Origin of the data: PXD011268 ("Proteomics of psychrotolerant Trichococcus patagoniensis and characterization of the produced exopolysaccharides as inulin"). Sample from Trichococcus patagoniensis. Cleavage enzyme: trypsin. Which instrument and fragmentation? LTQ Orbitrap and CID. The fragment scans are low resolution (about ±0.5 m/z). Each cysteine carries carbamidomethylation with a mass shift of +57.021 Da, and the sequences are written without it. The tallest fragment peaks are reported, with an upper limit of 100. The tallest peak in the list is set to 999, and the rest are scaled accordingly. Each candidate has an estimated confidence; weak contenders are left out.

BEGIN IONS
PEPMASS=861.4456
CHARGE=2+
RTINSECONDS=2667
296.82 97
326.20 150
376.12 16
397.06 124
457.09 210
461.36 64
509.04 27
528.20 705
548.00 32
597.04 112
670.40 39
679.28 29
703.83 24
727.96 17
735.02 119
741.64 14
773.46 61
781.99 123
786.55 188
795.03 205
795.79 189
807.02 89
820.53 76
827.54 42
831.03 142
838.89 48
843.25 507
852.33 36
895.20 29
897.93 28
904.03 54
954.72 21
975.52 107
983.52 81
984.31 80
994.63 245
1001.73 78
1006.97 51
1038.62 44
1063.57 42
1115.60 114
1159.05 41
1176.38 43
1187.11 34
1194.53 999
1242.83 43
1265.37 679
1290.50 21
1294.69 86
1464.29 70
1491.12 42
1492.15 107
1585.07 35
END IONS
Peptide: DNNYM(ox)KIVSLAPEVL (almost certain, 99%)
Calculated monoisotopic mass: 1720.8706 Da
Intensity explained: 53%
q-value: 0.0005
Organism: Trichococcus patagoniensis
Neutral mass: 1720.877 Da
Order taken from the database: D1-K6, S9-L10, P12-L15
Assigned peaks: 457.09 y4, 528.20 y5, 827.54 y8, 781.99 b6, 895.20 b7, 994.63 b8, 1194.53 b10, 1265.37 b11, 795.03 y14-H2O++, 326.20 b3-H2O, 1063.57 b9-H2O, 1176.38 b10-H2O, 852.33 precursor-H2O++